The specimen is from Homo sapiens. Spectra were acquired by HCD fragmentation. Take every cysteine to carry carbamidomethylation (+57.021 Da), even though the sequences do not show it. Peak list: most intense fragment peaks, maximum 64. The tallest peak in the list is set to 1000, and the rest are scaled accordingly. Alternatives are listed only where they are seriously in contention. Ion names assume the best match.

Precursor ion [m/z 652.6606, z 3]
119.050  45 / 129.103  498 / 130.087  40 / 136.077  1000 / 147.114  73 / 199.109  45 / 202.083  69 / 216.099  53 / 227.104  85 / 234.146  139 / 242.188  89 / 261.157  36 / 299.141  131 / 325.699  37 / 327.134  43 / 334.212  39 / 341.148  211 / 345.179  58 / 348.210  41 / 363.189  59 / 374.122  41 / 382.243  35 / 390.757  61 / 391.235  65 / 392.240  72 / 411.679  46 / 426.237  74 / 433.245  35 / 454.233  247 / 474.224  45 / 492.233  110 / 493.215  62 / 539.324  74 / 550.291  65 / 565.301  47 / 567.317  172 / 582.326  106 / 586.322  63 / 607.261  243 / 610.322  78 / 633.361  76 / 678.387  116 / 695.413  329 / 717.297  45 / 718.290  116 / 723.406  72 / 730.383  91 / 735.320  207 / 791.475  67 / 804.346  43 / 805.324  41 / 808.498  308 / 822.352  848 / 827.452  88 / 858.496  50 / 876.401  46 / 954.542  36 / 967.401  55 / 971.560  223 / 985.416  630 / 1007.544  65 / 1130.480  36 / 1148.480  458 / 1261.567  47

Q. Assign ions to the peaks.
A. y1-H2O+ = 129.103, y1-NH3+ = 130.087, Y immonium = 136.077, y1+ = 147.114, internal-PE-CO = 199.109, internal-SQ = 216.099, internal-PE = 227.104, y2+ = 234.146, b2+ = 242.188, internal-YY-CO = 299.141, internal-YY = 327.134, internal-PEN = 341.148, y3-H2O+ = 345.179, b6++ = 348.210, y3+ = 363.189, internal-DEE = 374.122, y7++ = 411.679, internal-PENL = 454.233, y4-H2O+ = 474.224, y4+ = 492.233, y8++ = 493.215, b5-NH3+ = 565.301, internal-PENLL = 567.317, b5+ = 582.326, y5+ = 607.261, b6-NH3+ = 678.387, b6+ = 695.413, y6-NH3+ = 718.290, internal-PENLLY = 730.383, y6+ = 735.320, b7-NH3+ = 791.475, y7-H2O+ = 804.346, y7-NH3+ = 805.324, b7+ = 808.498, y7+ = 822.352, b8-NH3+ = 954.542, y8-H2O+ = 967.401, b8+ = 971.560, y8+ = 985.416, y9-H2O+ = 1130.480, y9+ = 1148.480, y10+ = 1261.567

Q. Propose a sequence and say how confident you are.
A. {"LKPENLLYYSQDEESK": "secure, 99%"}

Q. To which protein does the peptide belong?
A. Calcium/calmodulin-dependent protein kinase type 1D (CAMK1D, Q8IU85), residues 145 to 160.